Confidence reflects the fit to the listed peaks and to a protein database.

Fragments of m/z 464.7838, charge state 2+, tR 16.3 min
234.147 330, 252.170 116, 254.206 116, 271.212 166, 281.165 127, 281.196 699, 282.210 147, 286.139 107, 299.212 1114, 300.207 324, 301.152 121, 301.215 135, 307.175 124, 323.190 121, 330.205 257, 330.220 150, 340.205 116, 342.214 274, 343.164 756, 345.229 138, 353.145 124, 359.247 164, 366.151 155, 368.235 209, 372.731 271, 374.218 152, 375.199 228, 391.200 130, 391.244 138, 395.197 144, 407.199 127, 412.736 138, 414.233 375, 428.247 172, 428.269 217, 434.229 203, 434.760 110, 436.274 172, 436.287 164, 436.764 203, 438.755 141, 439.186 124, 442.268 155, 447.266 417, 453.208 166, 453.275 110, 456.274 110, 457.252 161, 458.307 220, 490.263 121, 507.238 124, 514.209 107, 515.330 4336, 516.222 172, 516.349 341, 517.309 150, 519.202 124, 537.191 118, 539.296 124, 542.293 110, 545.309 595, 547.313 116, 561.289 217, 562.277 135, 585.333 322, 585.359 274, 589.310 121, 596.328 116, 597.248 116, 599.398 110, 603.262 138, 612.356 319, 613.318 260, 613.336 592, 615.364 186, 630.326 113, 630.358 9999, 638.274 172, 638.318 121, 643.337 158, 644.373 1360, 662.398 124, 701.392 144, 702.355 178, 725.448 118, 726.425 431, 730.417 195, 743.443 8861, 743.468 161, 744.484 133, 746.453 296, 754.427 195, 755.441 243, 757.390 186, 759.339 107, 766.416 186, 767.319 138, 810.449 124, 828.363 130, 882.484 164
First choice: GKLDGVAIR - 0.99
Calculated monoisotopic mass: 927.5502 Da
Mass error: +3.1 ppm
Intensity explained: 65%
Bonds covered: 5 of 8
Protein match: Glyceraldehyde-3-phosphate dehydrogenase (gap, Q57BF2)
Protein positions: 226-234
Organism: Brucella abortus
Precursor neutral mass: 927.553 Da
Order not fixed by the main ion series: V6-R9
Peak annotations:
* 271.212 = a3
* 281.196 = b3-H2O
* 286.139 = LDG internal
* 299.212 = b3
* 342.214 = y3-NH3
* 343.164 = DGVA internal
* 414.233 = b4
* 436.274 = y8 2+
* 456.274 = precursor-NH3 2+
* 458.307 = y4
* 515.330 = y5
* 612.356 = y6-H2O
* 613.336 = y6-NH3
* 630.358 = y6
* 726.425 = y7-NH3
* 743.443 = y7

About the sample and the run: Sample: Brucella abortus. Sample conditions: material: cell lysate; extract: Strep-tag affinity pull-down of MpcA (MagStrep XT beads). enzyme=trypsin. The instrument used was timsTOF Pro.